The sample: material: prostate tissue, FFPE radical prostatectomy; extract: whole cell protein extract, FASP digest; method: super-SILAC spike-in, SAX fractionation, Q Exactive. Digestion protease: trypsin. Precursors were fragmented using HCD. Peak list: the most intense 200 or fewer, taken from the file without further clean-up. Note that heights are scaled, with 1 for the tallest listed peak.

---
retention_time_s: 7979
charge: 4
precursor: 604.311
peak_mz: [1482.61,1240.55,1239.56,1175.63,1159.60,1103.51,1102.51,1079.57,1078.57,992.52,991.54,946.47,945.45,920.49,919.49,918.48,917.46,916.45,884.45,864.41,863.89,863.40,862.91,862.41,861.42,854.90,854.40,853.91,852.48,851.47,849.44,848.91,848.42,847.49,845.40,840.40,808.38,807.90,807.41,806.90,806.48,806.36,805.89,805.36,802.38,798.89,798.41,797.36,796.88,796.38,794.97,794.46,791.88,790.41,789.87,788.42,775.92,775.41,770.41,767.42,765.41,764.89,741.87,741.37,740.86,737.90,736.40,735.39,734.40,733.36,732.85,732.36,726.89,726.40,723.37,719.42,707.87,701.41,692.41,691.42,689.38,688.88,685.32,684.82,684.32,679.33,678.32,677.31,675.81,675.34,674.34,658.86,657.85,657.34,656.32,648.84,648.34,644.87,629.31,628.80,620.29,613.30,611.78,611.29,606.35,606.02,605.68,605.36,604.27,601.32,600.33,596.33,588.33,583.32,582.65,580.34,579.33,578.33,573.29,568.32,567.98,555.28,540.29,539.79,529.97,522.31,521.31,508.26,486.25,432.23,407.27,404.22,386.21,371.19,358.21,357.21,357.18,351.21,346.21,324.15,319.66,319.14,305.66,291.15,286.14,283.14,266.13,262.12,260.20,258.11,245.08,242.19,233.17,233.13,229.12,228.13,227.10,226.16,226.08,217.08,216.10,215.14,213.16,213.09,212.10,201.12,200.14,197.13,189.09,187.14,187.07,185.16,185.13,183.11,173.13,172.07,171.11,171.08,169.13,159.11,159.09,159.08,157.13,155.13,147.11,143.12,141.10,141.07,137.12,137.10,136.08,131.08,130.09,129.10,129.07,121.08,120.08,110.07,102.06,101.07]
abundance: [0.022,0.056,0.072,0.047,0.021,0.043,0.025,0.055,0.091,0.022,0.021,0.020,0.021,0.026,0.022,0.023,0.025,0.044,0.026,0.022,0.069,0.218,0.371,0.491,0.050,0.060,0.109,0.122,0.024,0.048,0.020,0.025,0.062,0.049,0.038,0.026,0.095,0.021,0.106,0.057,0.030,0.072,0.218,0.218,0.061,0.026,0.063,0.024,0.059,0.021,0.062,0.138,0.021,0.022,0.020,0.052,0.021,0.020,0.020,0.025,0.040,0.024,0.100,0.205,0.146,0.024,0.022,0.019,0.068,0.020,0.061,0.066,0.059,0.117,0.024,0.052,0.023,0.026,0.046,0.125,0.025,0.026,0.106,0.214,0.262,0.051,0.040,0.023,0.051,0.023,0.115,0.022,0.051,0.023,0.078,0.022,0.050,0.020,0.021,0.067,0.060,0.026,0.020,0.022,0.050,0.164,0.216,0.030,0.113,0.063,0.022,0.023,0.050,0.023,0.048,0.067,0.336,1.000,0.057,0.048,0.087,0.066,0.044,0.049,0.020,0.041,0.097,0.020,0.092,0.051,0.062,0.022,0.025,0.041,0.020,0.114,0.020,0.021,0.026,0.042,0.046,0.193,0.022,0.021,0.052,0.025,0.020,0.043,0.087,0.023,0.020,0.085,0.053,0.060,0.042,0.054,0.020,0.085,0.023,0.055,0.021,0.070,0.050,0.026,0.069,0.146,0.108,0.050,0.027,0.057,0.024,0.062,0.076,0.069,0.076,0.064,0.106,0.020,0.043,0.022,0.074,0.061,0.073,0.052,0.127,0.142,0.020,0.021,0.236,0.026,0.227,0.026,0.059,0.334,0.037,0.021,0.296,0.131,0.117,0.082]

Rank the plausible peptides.
KIN(+0.98)ESTQNWHQLENIGNFIK, probability 99%

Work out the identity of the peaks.
- Imm-Q, 101.07
- Imm-E, 102.06
- Imm-H, 110.07
- Imm-F, 120.08
- Imm-F 13C, 121.08
- y1-H2O, 129.10
- y1-NH3, 130.09
- internal IG-CO, 143.12
- y1, 147.11
- Imm-W, 159.09
- internal ST-H2O, 171.08
- internal IG, 171.11
- internal GN, 172.07
- internal ST, 189.09
- internal NI-CO, 200.14
- internal IN(+0.98)-CO, 201.12
- internal ES, 217.08
- internal NI, 228.13
- internal IN(+0.98), 229.12
- b2, 242.19
- internal N(+0.98)E, 245.08
- y2, 260.20
- internal NF, 262.12
- internal HQ, 266.13
- internal GNF, 319.14
- internal WH, 324.15
- y6^2+, 346.21
- internal LEN, 357.18
- b3, 357.21
- b3 13C, 358.21
- internal QLE, 371.19
- y3, 407.27
- internal IGNF, 432.23
- b4, 486.25
- y4, 521.31
- y4 13C, 522.31
- b5-H2O, 555.28
- b5, 573.29
- y5, 578.33
- y5 13C, 579.33
- y10^2+, 588.33
- b10-H2O^2+, 611.29
- b10-NH3^2+, 611.78
- b10^2+, 620.29
- y11-NH3^2+, 648.34
- y11-NH3^2+ 13C, 648.84
- b6-H2O, 656.32
- b6, 674.34
- b6 13C, 675.34
- b11-NH3^2+, 675.81
- b11^2+, 684.32
- b11^2+ 13C, 684.82
- b11^2+ 13C2, 685.32
- y6, 691.42
- y6 13C, 692.41
- b12-NH3^2+, 732.36
- b12^2+, 740.86
- y12-NH3^2+, 741.37
- y12-NH3^2+ 13C, 741.87
- y7-NH3, 788.42
- b13-H2O^2+, 796.38
- b13-NH3^2+, 796.88
- y13-NH3^2+, 798.41
- b7, 802.38
- b14^2+, 862.41
- b14^2+ 13C, 862.91
- b14^2+ 13C2, 863.40
- b8, 916.45
- y8-NH3, 917.46
- b9, 1102.51
- y10, 1175.63
- b10, 1239.56

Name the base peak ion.
The m/z 578.33 peak is y5, meaning the last 5 residues (GNFIK), charge 1+.